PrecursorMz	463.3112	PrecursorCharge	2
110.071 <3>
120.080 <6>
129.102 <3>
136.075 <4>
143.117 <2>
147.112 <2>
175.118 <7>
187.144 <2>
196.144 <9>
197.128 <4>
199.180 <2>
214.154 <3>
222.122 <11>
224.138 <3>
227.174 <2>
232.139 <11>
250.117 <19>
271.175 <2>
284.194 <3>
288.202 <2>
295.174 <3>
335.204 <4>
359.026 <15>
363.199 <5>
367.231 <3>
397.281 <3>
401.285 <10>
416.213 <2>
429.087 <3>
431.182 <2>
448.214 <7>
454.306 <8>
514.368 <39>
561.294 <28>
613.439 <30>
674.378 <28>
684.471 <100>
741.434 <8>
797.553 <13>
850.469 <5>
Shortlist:
1. QLAVLLIR (high, 99%)
Formula: C43H80N12O10; Calculated mass: 924.6120 Da; Bonds covered: 7 of 7; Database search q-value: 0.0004
Ions assigned: 175.118: y1, 199.180: int. LL-CO, 214.154: a2, 224.138: b2-H2O, 227.174: int. LL, 271.175: y2-NH3, 284.194: int. LAV, 288.202: y2, 295.174: b3-H2O, 397.281: int. LAVL, 401.285: y3, 454.306: parent-H2O 2+, 514.368: y4, 613.439: y5, 684.471: y6, 797.553: y7

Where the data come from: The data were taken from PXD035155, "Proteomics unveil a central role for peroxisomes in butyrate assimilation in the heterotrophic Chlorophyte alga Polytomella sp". This sample is of Polytomella sp. SAG 198.80 origin. Conditions of this sample: strain: SAG 198.80; material: cells; medium: HAP medium with acetate (1 gC/L); time: exponential growth phase. The proteins were cleaved with trypsin. Acquisition instrument: Q Exactive HF.